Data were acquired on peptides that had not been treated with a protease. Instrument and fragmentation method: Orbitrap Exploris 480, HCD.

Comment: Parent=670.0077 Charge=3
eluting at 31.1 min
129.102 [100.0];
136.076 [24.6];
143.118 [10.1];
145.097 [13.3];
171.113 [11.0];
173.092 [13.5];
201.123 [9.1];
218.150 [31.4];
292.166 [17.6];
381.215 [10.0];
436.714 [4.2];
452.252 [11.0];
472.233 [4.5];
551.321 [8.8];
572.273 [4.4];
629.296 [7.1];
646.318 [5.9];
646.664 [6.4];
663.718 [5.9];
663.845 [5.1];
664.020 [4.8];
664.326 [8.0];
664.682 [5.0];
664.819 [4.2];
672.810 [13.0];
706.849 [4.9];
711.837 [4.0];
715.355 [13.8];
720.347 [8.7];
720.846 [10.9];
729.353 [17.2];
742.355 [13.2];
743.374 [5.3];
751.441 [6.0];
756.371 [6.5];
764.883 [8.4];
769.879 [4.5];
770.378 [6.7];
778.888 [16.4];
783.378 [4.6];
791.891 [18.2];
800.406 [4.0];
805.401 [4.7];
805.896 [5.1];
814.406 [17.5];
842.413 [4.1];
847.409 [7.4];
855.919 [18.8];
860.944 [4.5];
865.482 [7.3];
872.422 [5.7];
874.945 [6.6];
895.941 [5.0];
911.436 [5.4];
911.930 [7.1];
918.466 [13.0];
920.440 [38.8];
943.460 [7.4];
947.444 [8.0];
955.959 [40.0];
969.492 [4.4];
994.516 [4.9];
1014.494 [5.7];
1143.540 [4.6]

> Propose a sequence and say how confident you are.
ATGNDRKEAAENSLVAYKA [0.99]

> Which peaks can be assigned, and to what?
mz,ion
136.076,Y immonium
143.118,internal-VA-CO
145.097,a(2)
171.113,internal-VA
173.092,b(2)
201.123,y(2)-NH3
218.150,y(2)
292.166,internal-YK
381.215,y(3)
436.714,b(8)++
452.252,y(4)
472.233,b(9)++
551.321,y(5)
572.273,b(11)++
629.296,b(12)++
664.326,precursor-NH3+++
672.810,b(13)++
720.347,b(14)-H2O++
720.846,b(14)-NH3++
729.353,b(14)++
743.374,b(7)
751.441,y(7)
769.879,b(15)-H2O++
770.378,b(15)-NH3++
778.888,b(15)++
805.401,b(16)-H2O++
805.896,b(16)-NH3++
814.406,b(16)++
865.482,y(8)
872.422,b(8)
895.941,b(17)++
918.466,y(17)++
943.460,b(9)
994.516,y(9)
1014.494,b(10)
1143.540,b(11)